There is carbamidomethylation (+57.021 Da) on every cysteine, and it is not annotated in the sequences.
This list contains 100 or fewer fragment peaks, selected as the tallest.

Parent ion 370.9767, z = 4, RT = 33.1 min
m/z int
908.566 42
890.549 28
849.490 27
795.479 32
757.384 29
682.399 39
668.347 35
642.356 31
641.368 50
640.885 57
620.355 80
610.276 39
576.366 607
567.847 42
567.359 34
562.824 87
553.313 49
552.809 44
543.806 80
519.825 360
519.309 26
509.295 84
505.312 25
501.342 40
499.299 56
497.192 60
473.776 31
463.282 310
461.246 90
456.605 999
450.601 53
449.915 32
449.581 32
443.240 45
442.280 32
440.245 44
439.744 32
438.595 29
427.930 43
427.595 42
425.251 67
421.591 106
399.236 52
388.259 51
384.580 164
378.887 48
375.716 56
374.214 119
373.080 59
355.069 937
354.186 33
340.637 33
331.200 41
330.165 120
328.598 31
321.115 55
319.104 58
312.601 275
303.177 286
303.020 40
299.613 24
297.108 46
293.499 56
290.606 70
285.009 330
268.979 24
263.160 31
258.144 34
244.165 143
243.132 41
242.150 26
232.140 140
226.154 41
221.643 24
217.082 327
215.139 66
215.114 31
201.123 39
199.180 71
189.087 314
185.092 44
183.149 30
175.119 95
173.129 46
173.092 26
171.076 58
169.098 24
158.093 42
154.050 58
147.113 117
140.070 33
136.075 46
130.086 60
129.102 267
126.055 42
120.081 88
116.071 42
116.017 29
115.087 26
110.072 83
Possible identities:
* ISELIKRPNVSPK (0.99)
Modified residues: none; Molecular formula: C66H117N19O19; Cleavages seen: 10 of 12; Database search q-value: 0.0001; Source protein: Cell growth-regulating nucleolar protein (LYAR, Q9NX58); Taxon: Homo sapiens; Measured neutral mass: 1479.878 Da; Residues the ladder does not order: P8-V10
Interpreted peaks: y1+ 147.113, y2+ 244.165, y3+ 331.200, y6+ 641.368, y7++ 399.236, y8++ 463.282, y9++ 519.825, y10++ 576.366, y10+++ 384.580, y11++ 640.885, y11+++ 427.595, y12+++ 456.605, b2+ 201.123, b3+ 330.165, y1-H2O+ 129.102, y1-NH3+ 130.086, y2-H2O+ 226.154, y10-H2O++ 567.359, y10-NH3++ 567.847, a2+ 173.129, y11+++ isotope 427.930

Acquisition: The biological source of the sample is Homo sapiens. Enzyme used for proteolysis: trypsin. Instrument used: Q Exactive. Fragmentation used: HCD.